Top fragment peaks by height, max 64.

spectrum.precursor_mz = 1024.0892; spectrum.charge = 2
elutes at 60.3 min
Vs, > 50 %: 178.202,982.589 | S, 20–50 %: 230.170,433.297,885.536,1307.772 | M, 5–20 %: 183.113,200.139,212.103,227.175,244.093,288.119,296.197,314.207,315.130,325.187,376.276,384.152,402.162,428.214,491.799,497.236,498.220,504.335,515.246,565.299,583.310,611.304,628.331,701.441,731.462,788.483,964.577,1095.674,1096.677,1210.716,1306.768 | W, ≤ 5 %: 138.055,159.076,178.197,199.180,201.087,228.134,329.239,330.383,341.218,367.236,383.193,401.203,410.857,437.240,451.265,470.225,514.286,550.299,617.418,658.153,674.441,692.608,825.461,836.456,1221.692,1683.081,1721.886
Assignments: y1 at 376.276, y2 at 433.297, y3 at 504.335, y4 at 617.418, y5 at 674.441, y6 at 731.462, y7 at 788.483, y8 at 885.536, y9 at 982.589, y9²⁺ at 491.799, y10 at 1095.674, y12 at 1306.768, b2 at 227.175, b3 at 314.207, b5 at 514.286, b6 at 628.331, b3-H2O at 296.197, b4-H2O at 367.236, b6-NH3 at 611.304, a2 at 199.180, internal SA at 159.076, internal NI-CO at 200.139, internal AE at 201.087, internal PN at 212.103, internal NI at 228.134, internal EN at 244.093, internal SAE at 288.119, internal AEN at 315.130, internal NIP at 325.187, internal LSAE at 401.203, internal SAEN at 402.162, internal AENI at 428.214, cleaved tag at 230.170
Call: ILSAENIPNLPPGGGLAGK[TMT6plex] (prob. 99%)
PTMs: a TMT 6/10/11-plex tag on K19
Monoisotopic mass: 2046.1676 Da
Precursor mass error: -1.8 ppm
Protein match: Protein phosphatase 1B (Ppm1b, P36993)
Position in protein: 341-359
Organism: Mus musculus
Observed mass: 2046.164 Da
Order taken from the database: A4-E5, P8-N9

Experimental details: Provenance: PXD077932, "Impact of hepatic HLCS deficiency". Sample species: Mus musculus. Experimental condition: run type: fraction series; material: liver; genotype: Hlcs floxed; time: 24 h fasted; tmt mix: eGFP-injected control and iCre-injected Hlcs liver knockout; fraction: 6. Protein digestion was performed with trypsin. How were the spectra acquired? On Orbitrap Fusion Lumos, using HCD.